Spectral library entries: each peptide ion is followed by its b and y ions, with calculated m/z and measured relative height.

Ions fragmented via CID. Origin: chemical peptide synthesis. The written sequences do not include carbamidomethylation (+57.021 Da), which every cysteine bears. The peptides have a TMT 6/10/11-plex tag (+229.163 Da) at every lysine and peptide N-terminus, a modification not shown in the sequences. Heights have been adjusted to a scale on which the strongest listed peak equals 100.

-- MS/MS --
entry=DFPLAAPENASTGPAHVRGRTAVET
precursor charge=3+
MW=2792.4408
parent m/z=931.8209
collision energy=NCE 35
m/z (Th)	Height	ion
345.20	29	b1
492.27	22	b2
494.78	1	y9++
563.31	2	y10++
589.32	7	b3
647.35	3	y12++
675.87	5	y13++
676.36	3	y6
702.40	18	b4
726.39	5	y14++
733.38	11	y7
769.91	5	y15++
773.44	32	b5
805.42	3	y16++
844.48	50	b6
862.45	35	y17++
889.48	28	y8
903.45	10	b16++
941.53	2	b7
952.99	2	b17++
975.49	31	y19++
988.55	2	y9
1011.01	21	y20++
1031.04	8	b18++
1046.53	12	y21++
1059.55	3	b19++
1070.57	12	b8
1103.07	11	y22++
1125.61	3	y10
1137.60	2	b20++
1151.60	100	y23++
1184.61	3	b9
1188.12	2	b21++
1196.65	1	y11
1223.64	2	b22++
1225.13	70	y24++
1255.65	3	b10
1293.70	1	y12
1342.68	2	b11
1350.72	1	y13
1443.73	2	b12
1500.75	2	b13
1668.84	1	b15

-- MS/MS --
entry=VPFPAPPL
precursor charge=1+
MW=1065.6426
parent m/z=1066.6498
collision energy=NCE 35
m/z (Th)	Height	ion
326.21	24	y3
329.24	9	b1
426.29	2	b2
494.30	13	y5
573.36	27	b3
641.37	2	y6
670.41	3	b4
738.42	66	y7
741.45	100	b5
838.50	4	b6
935.56	2	b7

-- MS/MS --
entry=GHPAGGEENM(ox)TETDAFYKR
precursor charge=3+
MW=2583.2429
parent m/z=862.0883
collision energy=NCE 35
m/z (Th)	Height	ion
424.25	33	b2
457.28	100	y5++
565.31	22	y7++
778.85	11	b13++
810.90	22	y11++
835.43	89	b7
913.55	11	y5
964.47	11	b8
1081.01	67	y17++
1205.57	22	b18++
1671.71	11	b14

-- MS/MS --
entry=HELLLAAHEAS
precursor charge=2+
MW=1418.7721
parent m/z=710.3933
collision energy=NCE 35
m/z (Th)	Height	ion
367.23	1	b1
418.27	2	b5++
443.19	6	y4
453.78	7	b6++
489.30	3	b7++
496.27	3	b2
514.23	4	y5
557.83	26	b8++
585.26	3	y6
609.36	26	b3
622.35	92	b9++
657.87	100	b10++
698.35	1	y7
722.44	3	b4
835.52	8	b5
906.56	13	b6
924.51	2	y9
977.60	22	b7
1053.56	1	y10
1114.66	2	b8